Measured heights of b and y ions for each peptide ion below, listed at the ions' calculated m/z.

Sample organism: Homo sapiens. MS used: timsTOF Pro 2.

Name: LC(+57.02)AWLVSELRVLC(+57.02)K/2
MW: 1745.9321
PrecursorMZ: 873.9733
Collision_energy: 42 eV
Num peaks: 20
274.122 33 b2
307.143 65 y2
345.159 47 b3
420.228 65 y3
519.296 54 y4
531.238 74 b4
644.323 29 b5
675.397 39 y5
743.391 63 b6
788.481 52 y6
830.423 63 b7
917.524 78 y7
1004.556 100 y8
1103.624 41 y9
1216.708 39 y10
1327.719 43 b11
1402.787 53 y11
1440.803 44 b12
1473.825 39 y12
1600.834 25 b13

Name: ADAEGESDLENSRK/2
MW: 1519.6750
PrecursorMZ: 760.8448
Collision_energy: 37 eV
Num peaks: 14
387.151 100 b4
390.246 68 y3
504.289 75 y4
573.215 80 b6
633.331 89 y5
746.416 19 y6
775.274 54 b8
861.442 40 y7
888.358 55 b9
948.474 56 y8
1077.517 54 y9
1134.539 58 y10
1263.581 50 y11
1334.618 64 y12

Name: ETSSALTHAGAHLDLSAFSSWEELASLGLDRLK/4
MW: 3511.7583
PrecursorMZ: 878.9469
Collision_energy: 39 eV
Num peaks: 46
231.098 61 b2
405.162 15 b4
416.298 11 y3
451.277 35 y8++
476.199 30 b5
531.325 35 y4
543.338 32 y10++
582.276 100 b12++
589.283 36 b6
607.859 61 y11++
638.818 58 b13++
644.409 43 y5
690.330 36 b7
696.331 49 b14++
701.430 40 y6
752.873 37 b15++
765.420 48 y13++
796.389 31 b16++
814.515 27 y7
827.389 22 b8
831.908 51 b17++
852.452 20 y15++
901.547 35 y8
905.442 63 b18++
925.986 49 y16++
948.958 31 b19++
955.448 40 b10
961.505 51 y17++
972.584 57 y9
992.474 36 b20++
1005.021 18 y18++
1026.485 22 b11
1061.563 96 y19++
1085.514 26 b21++
1085.668 37 y10
1119.076 76 y20++
1150.035 30 b22++
1163.544 24 b12
1175.618 35 y21++
1214.556 45 b23++
1214.710 21 y11
1244.148 20 y22++
1306.617 35 b25++
1308.177 41 y24++
1343.695 26 y25++
1343.753 29 y12

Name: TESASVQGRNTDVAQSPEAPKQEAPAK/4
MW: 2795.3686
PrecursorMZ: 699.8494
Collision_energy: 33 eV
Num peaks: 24
231.098 76 b2
315.203 49 y3
386.240 8 y4
389.167 87 b4
434.748 60 y8++
476.199 30 b5
583.314 64 y11++
626.830 82 y12++
643.341 64 y6
690.859 100 y13++
703.326 77 b7
726.378 54 y14++
772.869 45 b15++
775.912 52 y15++
816.385 72 b16++
868.489 33 y8
916.448 59 b9
929.432 38 b18++
939.526 43 y9
1047.532 22 y20++
1165.621 68 y11
1246.566 32 b12
1252.653 35 y12
1380.712 31 y13